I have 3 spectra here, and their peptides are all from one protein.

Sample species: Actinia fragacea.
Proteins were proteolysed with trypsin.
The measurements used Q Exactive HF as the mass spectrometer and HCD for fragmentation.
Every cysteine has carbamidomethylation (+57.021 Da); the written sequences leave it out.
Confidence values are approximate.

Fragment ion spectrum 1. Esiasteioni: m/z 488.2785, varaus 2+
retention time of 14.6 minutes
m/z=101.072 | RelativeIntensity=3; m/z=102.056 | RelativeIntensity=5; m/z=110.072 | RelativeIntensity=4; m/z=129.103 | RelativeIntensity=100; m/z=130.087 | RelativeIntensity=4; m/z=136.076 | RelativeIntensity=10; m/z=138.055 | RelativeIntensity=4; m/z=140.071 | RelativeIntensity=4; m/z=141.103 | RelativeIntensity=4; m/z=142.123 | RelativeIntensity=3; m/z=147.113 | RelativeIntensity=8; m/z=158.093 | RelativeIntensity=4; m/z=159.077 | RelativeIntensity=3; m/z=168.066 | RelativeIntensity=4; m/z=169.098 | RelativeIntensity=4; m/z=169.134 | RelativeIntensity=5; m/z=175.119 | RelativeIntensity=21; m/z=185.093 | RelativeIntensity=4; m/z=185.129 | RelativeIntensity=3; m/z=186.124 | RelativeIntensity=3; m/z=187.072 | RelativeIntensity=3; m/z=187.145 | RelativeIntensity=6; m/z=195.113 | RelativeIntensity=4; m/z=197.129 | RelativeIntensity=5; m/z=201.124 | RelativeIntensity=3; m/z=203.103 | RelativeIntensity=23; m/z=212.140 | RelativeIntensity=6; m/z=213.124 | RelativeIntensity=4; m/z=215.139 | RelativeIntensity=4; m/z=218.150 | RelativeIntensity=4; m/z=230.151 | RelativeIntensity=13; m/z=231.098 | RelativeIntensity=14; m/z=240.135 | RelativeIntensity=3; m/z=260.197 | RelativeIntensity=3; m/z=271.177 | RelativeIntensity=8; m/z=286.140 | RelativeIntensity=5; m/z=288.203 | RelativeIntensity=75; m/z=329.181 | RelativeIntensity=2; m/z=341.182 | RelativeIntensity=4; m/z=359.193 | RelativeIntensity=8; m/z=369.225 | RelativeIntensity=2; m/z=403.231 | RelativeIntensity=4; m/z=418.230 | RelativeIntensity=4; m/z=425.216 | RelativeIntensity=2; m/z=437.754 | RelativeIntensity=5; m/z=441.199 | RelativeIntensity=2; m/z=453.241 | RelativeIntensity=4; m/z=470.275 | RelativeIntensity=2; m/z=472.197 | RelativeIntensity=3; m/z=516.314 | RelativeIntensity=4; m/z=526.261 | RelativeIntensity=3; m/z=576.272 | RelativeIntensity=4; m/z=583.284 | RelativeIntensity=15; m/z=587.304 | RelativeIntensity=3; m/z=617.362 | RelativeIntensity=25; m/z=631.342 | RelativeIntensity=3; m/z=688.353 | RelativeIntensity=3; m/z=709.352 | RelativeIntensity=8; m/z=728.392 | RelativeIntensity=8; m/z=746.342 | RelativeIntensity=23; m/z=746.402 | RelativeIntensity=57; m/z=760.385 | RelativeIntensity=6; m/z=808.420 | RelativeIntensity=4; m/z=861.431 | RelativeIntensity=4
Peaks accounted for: [(175.119, "y1 +R"), (288.203, "y2 +I"), (403.231, "y3 +D"), (516.314, "y4 +L"), (617.362, "y5 +T"), (746.402, "y6 +E"), (437.754, "y7++ +K"), (230.151, "b2 +TK"), (359.193, "b3 +E"), (688.353, "b6 +TLD"), (158.093, "y1-NH3"), (271.177, "y2-NH3"), (728.392, "y6-H2O"), (212.140, "b2-H2O"), (213.124, "b2-NH3"), (341.182, "b3-H2O"), (187.145, "int TL-CO"), (197.129, "int TL-H2O"), (203.103, "int ET-CO"), (215.139, "int TL"), (231.098, "int ET"), (102.056, "immonium E")]
Top hit: TKETLDIR
Probability: 99%

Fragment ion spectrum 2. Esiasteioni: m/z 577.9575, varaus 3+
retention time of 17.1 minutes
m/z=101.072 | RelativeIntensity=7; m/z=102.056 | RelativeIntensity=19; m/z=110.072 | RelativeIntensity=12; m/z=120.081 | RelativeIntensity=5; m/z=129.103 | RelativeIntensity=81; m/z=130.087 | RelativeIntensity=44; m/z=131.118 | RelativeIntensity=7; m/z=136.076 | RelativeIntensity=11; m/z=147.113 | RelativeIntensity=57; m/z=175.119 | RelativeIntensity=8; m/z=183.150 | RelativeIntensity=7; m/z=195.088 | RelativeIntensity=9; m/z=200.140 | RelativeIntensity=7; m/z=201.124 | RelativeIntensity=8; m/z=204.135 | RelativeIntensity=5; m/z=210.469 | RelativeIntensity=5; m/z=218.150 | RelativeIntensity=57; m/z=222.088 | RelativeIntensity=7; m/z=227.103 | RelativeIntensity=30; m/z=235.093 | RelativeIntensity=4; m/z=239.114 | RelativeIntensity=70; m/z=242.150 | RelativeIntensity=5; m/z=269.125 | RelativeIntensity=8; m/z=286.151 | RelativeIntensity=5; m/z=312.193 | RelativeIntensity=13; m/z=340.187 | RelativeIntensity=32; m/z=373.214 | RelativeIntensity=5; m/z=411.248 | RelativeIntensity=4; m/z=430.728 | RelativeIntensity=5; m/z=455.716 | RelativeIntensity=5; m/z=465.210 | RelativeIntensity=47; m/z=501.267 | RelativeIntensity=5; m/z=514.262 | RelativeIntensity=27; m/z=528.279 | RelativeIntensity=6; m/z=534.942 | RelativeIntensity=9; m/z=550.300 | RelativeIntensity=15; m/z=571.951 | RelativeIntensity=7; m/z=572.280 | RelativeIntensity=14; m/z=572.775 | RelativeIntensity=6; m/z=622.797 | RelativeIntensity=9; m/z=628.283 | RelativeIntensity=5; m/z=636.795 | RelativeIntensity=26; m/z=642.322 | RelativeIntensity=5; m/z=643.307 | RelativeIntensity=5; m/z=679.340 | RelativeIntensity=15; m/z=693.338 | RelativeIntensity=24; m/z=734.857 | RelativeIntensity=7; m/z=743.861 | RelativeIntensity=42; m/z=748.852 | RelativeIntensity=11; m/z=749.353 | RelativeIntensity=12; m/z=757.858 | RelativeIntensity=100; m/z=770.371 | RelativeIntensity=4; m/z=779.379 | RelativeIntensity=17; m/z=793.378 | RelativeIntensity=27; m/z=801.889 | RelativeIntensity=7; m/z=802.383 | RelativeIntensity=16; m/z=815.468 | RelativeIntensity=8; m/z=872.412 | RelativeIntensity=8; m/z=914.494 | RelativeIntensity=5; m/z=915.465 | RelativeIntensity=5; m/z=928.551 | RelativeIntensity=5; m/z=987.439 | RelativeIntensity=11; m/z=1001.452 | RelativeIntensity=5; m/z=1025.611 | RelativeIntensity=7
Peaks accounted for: [(147.113, "y1 +K"), (218.150, "y2 +A"), (373.214, "y6++"), (430.728, "y7++ +D"), (534.942, "y13+++"), (286.151, "b2 +ER"), (514.262, "b4 +ID"), (642.322, "b5 +Q"), (872.412, "b7 +TE"), (987.439, "b8 +D"), (636.795, "b10++ +RE"), (693.338, "b11++ +L"), (757.858, "b12++ +E"), (793.378, "b13++ +A"), (129.103, "y1-H2O"), (130.087, "y1-NH3"), (200.140, "y2-H2O"), (201.124, "y2-NH3"), (269.125, "b2-NH3"), (628.283, "b10-NH3++"), (748.852, "b12-H2O++"), (749.353, "b12-NH3++"), (102.056, "a1"), (571.951, "prec-H2O+++"), (528.279, "int RELE"), (101.072, "immonium Q"), (572.280, "prec-H2O+++ iso1")]
Top hit: ERIDQTEDRELEAK
Probability: 99%

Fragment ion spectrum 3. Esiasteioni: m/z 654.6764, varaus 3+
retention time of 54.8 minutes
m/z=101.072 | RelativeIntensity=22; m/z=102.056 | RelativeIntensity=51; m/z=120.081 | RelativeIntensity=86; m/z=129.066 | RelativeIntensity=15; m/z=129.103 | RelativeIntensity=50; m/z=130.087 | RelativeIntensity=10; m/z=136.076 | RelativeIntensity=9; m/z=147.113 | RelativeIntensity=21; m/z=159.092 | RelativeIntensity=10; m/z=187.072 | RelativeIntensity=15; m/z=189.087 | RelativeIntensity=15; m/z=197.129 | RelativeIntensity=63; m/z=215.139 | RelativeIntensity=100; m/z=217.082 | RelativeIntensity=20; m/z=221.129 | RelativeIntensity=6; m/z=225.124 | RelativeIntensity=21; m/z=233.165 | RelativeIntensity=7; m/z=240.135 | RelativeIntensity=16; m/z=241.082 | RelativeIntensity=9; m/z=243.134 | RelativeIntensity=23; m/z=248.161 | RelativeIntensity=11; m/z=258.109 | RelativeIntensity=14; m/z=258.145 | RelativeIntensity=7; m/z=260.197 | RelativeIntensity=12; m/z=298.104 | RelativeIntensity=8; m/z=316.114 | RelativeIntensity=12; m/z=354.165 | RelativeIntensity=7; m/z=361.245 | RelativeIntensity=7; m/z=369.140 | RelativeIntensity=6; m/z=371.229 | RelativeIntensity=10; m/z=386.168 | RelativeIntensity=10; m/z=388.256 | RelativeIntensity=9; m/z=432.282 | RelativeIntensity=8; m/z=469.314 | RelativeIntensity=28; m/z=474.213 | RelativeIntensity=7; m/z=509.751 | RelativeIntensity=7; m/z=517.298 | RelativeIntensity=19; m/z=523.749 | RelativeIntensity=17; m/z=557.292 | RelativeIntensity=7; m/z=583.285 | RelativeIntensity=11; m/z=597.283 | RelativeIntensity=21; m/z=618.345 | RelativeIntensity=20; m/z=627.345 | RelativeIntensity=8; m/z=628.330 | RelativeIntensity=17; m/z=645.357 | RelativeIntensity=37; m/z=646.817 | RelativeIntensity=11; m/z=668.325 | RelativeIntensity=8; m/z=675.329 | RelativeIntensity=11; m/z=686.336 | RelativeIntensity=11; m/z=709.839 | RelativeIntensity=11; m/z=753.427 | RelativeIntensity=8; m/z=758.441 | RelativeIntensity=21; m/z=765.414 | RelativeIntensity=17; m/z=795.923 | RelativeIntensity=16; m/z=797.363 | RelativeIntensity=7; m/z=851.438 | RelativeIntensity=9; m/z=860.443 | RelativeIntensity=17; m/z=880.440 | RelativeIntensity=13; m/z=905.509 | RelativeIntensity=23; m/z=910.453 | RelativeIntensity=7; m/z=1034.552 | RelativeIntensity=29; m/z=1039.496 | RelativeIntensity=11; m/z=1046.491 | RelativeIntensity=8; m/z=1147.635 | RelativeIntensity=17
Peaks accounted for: [(147.113, "y1 +K"), (260.197, "y2 +L"), (388.256, "y3 +Q"), (517.298, "y4 +E"), (645.357, "y5 +Q"), (758.441, "y6 +I"), (905.509, "y7 +F"), (1034.552, "y8 +E"), (1147.635, "y9 +I"), (795.923, "y13++"), (860.443, "y14++ +E"), (243.134, "b2 +EI"), (129.103, "y1-H2O"), (130.087, "y1-NH3"), (371.229, "y3-NH3"), (627.345, "y5-H2O"), (628.330, "y5-NH3"), (851.438, "y14-H2O++"), (225.124, "b2-H2O"), (354.165, "b3-H2O"), (797.363, "b7-H2O"), (910.453, "b8-H2O"), (1039.496, "b9-H2O"), (102.056, "a1"), (215.139, "a2"), (187.072, "int EG"), (240.135, "int EK-H2O"), (258.109, "int QE"), (258.145, "int EK"), (298.104, "int EGE-H2O"), (316.114, "int EGE"), (386.168, "int QEQ"), (101.072, "immonium Q"), (120.081, "immonium F")]
Top hit: EIEGEEKIEFIQEQLK
Probability: 99%

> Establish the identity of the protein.
Tropomyosin-1-like (LOC116306804, A0A6P8J419, Actinia tenebrosa).

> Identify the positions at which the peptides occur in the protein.
ERIDQTEDRELEAK (19-32), TKETLDIR (66-73), EIEGEEKIEFIQEQLK (182-197).

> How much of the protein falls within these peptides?
The coverage comes to 38 of 252 residues, or 15%.